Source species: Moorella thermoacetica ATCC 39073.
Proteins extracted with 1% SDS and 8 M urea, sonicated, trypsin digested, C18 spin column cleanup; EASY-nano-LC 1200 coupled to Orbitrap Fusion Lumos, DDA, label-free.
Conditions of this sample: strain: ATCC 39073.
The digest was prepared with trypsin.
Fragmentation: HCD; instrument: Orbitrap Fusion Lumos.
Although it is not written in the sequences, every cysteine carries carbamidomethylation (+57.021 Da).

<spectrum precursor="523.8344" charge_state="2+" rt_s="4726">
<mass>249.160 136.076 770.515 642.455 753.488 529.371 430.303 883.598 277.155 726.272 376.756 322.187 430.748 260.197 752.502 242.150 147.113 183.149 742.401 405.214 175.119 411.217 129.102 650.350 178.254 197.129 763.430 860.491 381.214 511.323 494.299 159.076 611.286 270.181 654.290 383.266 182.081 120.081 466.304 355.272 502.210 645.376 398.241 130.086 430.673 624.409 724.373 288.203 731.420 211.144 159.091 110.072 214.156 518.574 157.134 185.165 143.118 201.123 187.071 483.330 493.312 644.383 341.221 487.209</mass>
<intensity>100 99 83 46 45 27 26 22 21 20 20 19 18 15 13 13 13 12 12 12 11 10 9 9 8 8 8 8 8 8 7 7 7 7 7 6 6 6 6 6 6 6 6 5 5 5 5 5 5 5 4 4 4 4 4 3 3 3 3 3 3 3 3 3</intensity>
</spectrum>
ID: YLQLVGIIK
Match confidence: 99%
PTMs: none
Calculated monoisotopic mass: 1045.6536 Da
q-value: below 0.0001
Fragment annotation: 129.10 (y1-H2O+), 130.09 (y1-NH3+), 136.08 (Y immonium), 147.11 (y1+), 214.16 (int. LQ-CO), 242.15 (int. LQ), 249.16 (a2+), 260.20 (y2+), 270.18 (int. LVG), 277.16 (b2+), 341.22 (int. QLV), 355.27 (y3-H2O+), 383.27 (int. LVGI), 398.24 (int. QLVG), 405.21 (b3+), 430.30 (y4+), 529.37 (y5+), 642.46 (y6+), 753.49 (y7-NH3+), 770.52 (y7+), 883.60 (y8+)